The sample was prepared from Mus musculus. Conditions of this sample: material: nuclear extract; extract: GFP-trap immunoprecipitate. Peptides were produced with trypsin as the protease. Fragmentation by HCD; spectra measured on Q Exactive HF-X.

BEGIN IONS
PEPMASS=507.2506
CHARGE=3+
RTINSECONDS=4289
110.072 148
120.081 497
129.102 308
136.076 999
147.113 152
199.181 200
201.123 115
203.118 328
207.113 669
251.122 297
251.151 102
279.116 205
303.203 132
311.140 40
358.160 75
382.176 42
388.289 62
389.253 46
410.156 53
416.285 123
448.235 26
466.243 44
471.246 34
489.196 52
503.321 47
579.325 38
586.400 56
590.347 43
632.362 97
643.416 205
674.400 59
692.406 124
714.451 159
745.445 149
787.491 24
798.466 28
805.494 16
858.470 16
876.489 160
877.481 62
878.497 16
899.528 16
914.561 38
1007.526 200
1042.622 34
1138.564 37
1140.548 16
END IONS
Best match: AYFMMMLEDIKK
Probability correct: 0.99
Elemental formula: C69H110N14O18S3
Calculated monoisotopic mass: 1518.7285 Da
Bonds covered: 8 of 11
Protein match: Uncharacterized protein (Acer2, Q9CWF9)
Species: Mus musculus
Measured neutral mass: 1518.730 Da
Marked peaks: {"y1": 147.113, "y3": 388.289, "y4": 503.321, "y5": 632.362, "y6": 745.445, "y7": 876.489, "y8": 1007.526, "y9": 1138.564, "b3": 382.176, "y1-H2O": 129.102, "y7-H2O": 858.470, "a2": 207.113, "internal FM-CO": 251.122, "internal FM": 279.116, "internal YF": 311.140, "internal LED": 358.160, "internal FMM": 410.156, "internal LEDI": 471.246, "imm F": 120.081, "imm Y": 136.076}
Likely also present: LLIHQSLAGGIIGVK (3+, m/z 506.98): y3 303.203, y4 416.285, y7 643.416, b6 692.406, y8 714.451, b7 805.494, y10 914.561, y11 1042.622